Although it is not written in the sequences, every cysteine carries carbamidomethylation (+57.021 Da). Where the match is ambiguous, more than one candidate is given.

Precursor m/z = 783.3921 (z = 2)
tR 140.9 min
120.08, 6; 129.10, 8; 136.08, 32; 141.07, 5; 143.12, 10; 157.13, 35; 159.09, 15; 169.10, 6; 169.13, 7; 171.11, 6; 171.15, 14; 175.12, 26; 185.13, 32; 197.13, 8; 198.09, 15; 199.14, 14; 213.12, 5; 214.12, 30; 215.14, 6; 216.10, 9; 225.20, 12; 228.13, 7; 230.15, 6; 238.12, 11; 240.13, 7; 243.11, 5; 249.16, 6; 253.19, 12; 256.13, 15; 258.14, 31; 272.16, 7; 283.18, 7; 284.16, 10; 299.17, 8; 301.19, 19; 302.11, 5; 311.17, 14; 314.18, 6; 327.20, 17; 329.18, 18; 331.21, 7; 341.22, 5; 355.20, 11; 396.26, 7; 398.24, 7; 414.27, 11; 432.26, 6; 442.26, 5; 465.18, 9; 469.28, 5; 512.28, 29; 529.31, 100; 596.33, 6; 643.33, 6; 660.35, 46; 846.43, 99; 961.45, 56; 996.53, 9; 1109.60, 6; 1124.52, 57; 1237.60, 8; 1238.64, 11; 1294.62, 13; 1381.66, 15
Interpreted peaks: y1 +R = 175.12, y3 +GV = 331.21, y4 +T = 432.26, y5 +P = 529.31, y6 +M = 660.35, y7 +W = 846.43, y8 +D = 961.45, y9 +Y = 1124.52, y10 +L = 1237.60, y11 +G = 1294.62, y12 +S = 1381.66, b2 +LA = 185.13, b3 +S = 272.16, b4 +G = 329.18, b5 +L = 442.26, y3-NH3 = 314.18, y5-NH3 = 512.28, y6-NH3 = 643.33, b4-H2O = 311.17, a2 = 157.13, a4 = 301.19, a5 = 414.27, int. GL-CO = 143.12, int. GL = 171.11, int. ASG-H2O = 198.09, int. ASG = 216.10, int. PTG-H2O = 238.12, int. SGL-H2O = 240.13, int. PTG = 256.13, int. SGL = 258.14, int. DW = 302.11, int. PTGV = 355.20, immonium Y = 136.08, immonium W = 159.09
Possible identities:
1. LASGLYDWMPTGVR	99%
Mods: none; Formula: C71H108N18O20S; Calculated monoisotopic mass: 1564.7708 Da; Precursor error: -0.7 ppm; Protein match: Proline--tRNA ligase (proS, B4F249); Protein's organism: Proteus mirabilis

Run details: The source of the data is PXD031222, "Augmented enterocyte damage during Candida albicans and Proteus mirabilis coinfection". The study covers Candida albicans and Proteus mirabilis HI4320. Sample details: strain: HI4320; medium: KBM cell culture medium; treatment: none (unconditioned medium); time: 5 h. Proteins were subjected to digestion with trypsin. Mass spectrometer: Q Exactive HF.